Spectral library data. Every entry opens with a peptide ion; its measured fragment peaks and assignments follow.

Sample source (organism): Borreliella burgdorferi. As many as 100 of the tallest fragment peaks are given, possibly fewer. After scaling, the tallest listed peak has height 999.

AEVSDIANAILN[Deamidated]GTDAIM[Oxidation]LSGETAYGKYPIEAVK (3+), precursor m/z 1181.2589
129.102	135	y1-H2O
136.076	85	immonium Y
147.113	109	y1
173.092	143	a2
178.213	93	?
185.129	80	internal IA
186.087	178	internal AN
201.087	615	b2
229.118	81	internal EV
246.181	108	y2
257.125	206	internal ANA
284.125	129	internal VSD-H2O
288.120	95	internal TDA
299.172	234	internal IAN
300.156	356	b3
302.135	214	internal VSD
316.151	201	internal EVS
317.219	212	y3
325.188	79	?
340.187	94	internal PIE
369.178	96	b4-H2O
370.209	209	internal IANA
387.188	317	b4
411.224	164	internal PIEA
446.261	252	y4
458.227	100	?
460.167	98	?
466.196	147	?
484.204	339	b5-H2O
502.216	495	b5
516.231	159	?
528.231	120	?
537.231	125	?
555.242	289	?
570.281	156	?
572.269	279	?
573.255	286	?
587.308	133	a6
597.289	117	b6-H2O
615.299	242	b6
641.321	82	?
656.399	999	y6
658.344	123	a7
668.327	211	b7-H2O
685.350	90	?
686.338	351	b7
720.288	102	?
751.362	84	?
769.374	101	?
783.356	107	b8-NH3
800.377	144	b8
819.464	453	y7
833.371	86	?
853.406	105	b9-H2O
854.395	195	b9-NH3
858.473	108	?
871.417	597	b9
922.464	84	?
936.974	107	y17^2
946.455	85	?
947.559	105	y8
957.435	142	?
985.504	111	?
1004.578	461	y9
1029.536	178	?
1133.582	106	y22-CH4SO^2
1134.088	178	y22-CH4SO^2+i
1137.570	107	?
1165.585	251	y22^2
1166.085	452	y22^2+i
1167.638	322	y10
1191.097	202	y23-CH4SO^2
1193.610	90	?
1223.097	407	y23^2
1238.673	217	y11
1239.680	242	y11+i
1247.641	179	y24-CH4SO^2
1271.140	129	?
1279.637	331	y24^2
1280.141	608	y24^2+i
1304.680	199	?
1336.182	81	y25^2
1336.683	244	y25^2+i
1339.721	285	y12
1340.723	327	y12+i
1372.201	136	?
1397.214	122	?
1421.713	80	?
1428.745	91	?
1429.214	102	?
1432.743	85	?
1464.739	169	?
1468.757	84	y13
1469.760	108	y13+i
1525.790	477	y14
1612.819	610	y15
1725.905	270	y16
1808.947	230	y17-CH4SO
1872.939	282	y17
1903.884	85	?
How sure: 99%

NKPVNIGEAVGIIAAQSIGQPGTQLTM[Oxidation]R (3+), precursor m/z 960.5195
120.081	81	?
129.102	490	?
136.076	121	?
147.113	114	?
173.128	80	?
175.119	91	y1
178.209	358	?
185.129	71	?
198.087	79	?
200.140	65	?
201.124	85	?
209.092	63	?
226.119	88	b2-NH3
227.103	54	?
228.134	112	internal AVG
231.097	137	?
241.082	78	?
243.145	81	b2
245.128	47	?
259.093	286	?
260.197	55	?
269.125	67	?
311.172	110	internal PVN
322.154	58	y2
329.182	60	internal QSI
340.162	77	internal GQPG
341.146	71	?
354.165	53	?
368.193	58	?
384.225	63	internal VNIG
423.203	61	y3
424.257	69	internal PVNI
451.225	57	?
453.243	58	b9-H2O^2
460.238	175	y8^2
471.257	48	?
472.288	52	y4-CH4SO
488.214	81	?
536.286	88	y4
540.799	80	?
596.843	102	b12^2
601.297	81	?
653.881	71	?
664.342	59	y5
666.395	71	b6
681.358	71	?
758.419	49	y7-CH4SO
808.492	49	?
809.465	56	?
822.415	100	y7
837.446	67	?
838.450	70	?
852.458	81	b8
854.432	65	?
854.925	77	?
855.469	999	y8-CH4SO
860.489	327	?
902.452	51	?
903.426	51	?
919.468	959	y8
923.491	95	b9
950.530	90	?
952.482	97	?
956.480	96	?
983.522	103	y9-CH4SO
988.587	52	?
1022.561	188	b10
1023.548	126	b10+i
1029.520	47	y9-H2O
1030.012	122	?
1040.549	634	y10-CH4SO
1047.527	146	y9
1078.630	52	?
1079.584	411	b11
1086.548	54	?
1089.523	54	?
1104.547	519	y10
1153.636	130	y11-CH4SO
1192.671	375	b12
1212.111	62	?
1217.630	106	y11
1218.634	118	y11+i
1240.667	233	y12-CH4SO
1255.130	100	?
1304.659	169	y12
1305.743	118	b13
1306.751	120	b13+i
1368.724	133	y13-CH4SO
1376.788	121	b14
1377.808	84	b14+i
1432.722	69	y13
1439.768	79	y14-CH4SO
1447.825	109	b15
1448.821	112	b15+i
1511.783	56	?
1530.661	47	?
1575.802	61	?
1767.838	49	?
1783.851	74	?
1863.504	49	?
How sure: 99%

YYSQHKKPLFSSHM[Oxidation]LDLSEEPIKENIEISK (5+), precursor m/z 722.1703
110.071	96	immonium H
129.102	332	y1-H2O
130.086	70	y1-NH3
136.076	999	immonium Y
147.113	120	y1
178.212	54	?
183.150	87	?
201.124	80	?
211.144	56	?
216.134	55	y2-H2O
234.145	232	y2
249.160	441	?
266.162	78	?
277.155	324	?
299.140	404	a2
327.135	76	b2
347.229	88	y3
353.158	47	internal SQH
390.240	63	?
459.262	69	?
460.266	76	?
468.242	73	b7^2
476.273	55	y4
480.773	37	y8^2
481.254	50	internal SQHK
525.941	56	?
583.800	67	?
584.298	86	?
584.620	46	?
585.842	127	y10^2
608.302	55	?
609.302	81	?
609.349	60	?
614.318	38	?
638.991	45	?
641.356	45	y11-H2O^2
660.324	85	b16^3
703.398	58	y6
707.381	38	?
713.367	53	?
733.875	45	b12^2
736.360	67	?
737.365	115	?
758.400	75	y13^2
767.659	49	?
767.907	43	?
802.406	71	b13^2
804.928	49	?
805.180	80	?
805.433	91	?
807.382	75	b6
814.940	66	y14^2
815.443	86	y14^2+i
820.931	61	?
821.181	109	?
821.426	72	?
822.080	36	?
824.457	60	?
832.442	155	y7
845.943	61	?
846.700	38	?
851.386	123	?
852.390	242	?
853.392	363	?
861.698	41	?
861.944	80	?
862.198	77	?
870.121	44	?
872.456	70	y15^2
883.456	41	?
891.458	71	y23^3
920.440	39	?
928.997	89	y16^2
934.491	45	?
935.477	87	b7
959.995	36	?
960.536	220	y8
965.475	111	?
966.476	165	?
970.509	42	?
991.995	41	?
1006.837	36	b25^3
1035.495	40	?
1051.504	66	?
1052.505	240	?
1053.509	474	?
1054.511	474	?
1073.619	45	y9
1081.030	41	b18-H2O^2
1131.587	42	?
1138.051	60	?
1149.578	37	?
1155.066	49	?
1165.589	212	?
1166.592	459	?
1167.594	684	?
1170.674	203	y10
1219.080	43	b20^2
1299.707	37	y11
1515.783	36	y13
How sure: 99%